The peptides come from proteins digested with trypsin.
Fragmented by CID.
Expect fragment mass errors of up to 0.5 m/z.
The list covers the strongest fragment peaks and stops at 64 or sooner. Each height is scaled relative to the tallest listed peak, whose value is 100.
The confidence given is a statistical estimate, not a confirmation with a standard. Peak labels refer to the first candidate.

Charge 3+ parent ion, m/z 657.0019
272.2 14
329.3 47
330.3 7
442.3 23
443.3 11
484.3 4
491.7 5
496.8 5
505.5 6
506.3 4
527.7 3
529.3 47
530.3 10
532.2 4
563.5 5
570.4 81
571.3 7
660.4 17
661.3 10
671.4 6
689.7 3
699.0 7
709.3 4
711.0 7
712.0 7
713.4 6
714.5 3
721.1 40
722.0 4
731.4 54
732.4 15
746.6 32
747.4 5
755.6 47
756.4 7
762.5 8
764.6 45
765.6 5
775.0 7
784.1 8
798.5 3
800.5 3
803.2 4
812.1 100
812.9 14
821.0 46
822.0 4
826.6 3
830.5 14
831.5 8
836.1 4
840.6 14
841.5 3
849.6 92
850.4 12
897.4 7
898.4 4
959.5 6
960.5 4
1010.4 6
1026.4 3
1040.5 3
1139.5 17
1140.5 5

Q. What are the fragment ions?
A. y2+ +PR (272.2) | y3+ +G (329.3) | y4+ +I (442.3) | y5+ +S (529.3) | y6+ +M (660.4) | y7+ +A (731.4) | y8+ +V (830.5) | y9+ +E (959.5) | y13++ (671.4) | b8+ (897.4) | b10+ +LE (1139.5) | b10++ (570.4) | b13++ +VAM (721.1) | b14++ +S (764.6) | b15++ +I (821.0) | b16++ +G (849.6) | y7-H2O+ (713.4) | b14-H2O++ (755.6) | b15-H2O++ (812.1) | b16-H2O++ (840.6) | y5+ 13C (530.3) | y7-H2O+ 13C (714.5) | y7+ 13C (732.4) | y8+ 13C (831.5) | b8+ 13C (898.4) | y9+ 13C (960.5) | b10+ 13C (1140.5)

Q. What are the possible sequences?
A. VFDHEPTALEVAMSIGPR (confidence 99%)

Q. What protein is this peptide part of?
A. Threonine--tRNA ligase (thrS, Q6MML0, Bdellovibrio bacteriovorus), residues 17 to 34.

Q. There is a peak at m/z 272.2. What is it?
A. m/z 272.2: y2+, the last 2 residues (PR), charge 1+.